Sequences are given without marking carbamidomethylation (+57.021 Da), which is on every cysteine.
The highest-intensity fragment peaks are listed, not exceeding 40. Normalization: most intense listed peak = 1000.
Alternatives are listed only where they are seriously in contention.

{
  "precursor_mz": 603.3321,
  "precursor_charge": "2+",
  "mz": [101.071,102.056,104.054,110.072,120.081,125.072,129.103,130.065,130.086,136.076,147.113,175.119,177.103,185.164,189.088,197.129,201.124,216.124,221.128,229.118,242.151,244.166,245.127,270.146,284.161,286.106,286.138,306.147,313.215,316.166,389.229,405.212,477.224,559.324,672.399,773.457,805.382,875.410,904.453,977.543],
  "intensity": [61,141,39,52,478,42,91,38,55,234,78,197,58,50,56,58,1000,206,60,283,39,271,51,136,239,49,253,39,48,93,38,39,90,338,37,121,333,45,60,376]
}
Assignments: 120.081 F immonium, 129.103 y1-H2O+, 130.086 y1-NH3+, 147.113 y1+, 201.124 a2+, 229.118 b2+, 244.166 y2+, 245.127 int. PF, 286.138 b3+, 306.147 int. GFT, 316.166 int. PFA, 559.324 y5+, 773.457 y7+, 977.543 y9+
Possible sequences:
- DIGFTLPFAPK (confident)
Mods: none
Calculated monoisotopic mass: 1204.6492 Da
Mass error: +0.4 ppm
Matched intensity: 59%
Backbone bonds with an ion: 6 of 10
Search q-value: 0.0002
Neutral mass: 1204.650 Da
Order not fixed by the main ion series: D1-I2, T5-L6, P7-A9

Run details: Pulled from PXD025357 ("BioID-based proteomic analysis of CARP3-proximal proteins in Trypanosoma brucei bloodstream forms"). The specimen is from Trypanosoma brucei. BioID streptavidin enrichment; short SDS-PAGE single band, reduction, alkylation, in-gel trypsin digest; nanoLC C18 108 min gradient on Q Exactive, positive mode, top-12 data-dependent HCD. Recorded for this sample: material: cells; time: bloodstream form. Protease for the digest: trypsin. Spectra from Q Exactive. Peaks come from MaxQuant's processed lists, in which most multiply charged fragments are given as 1+.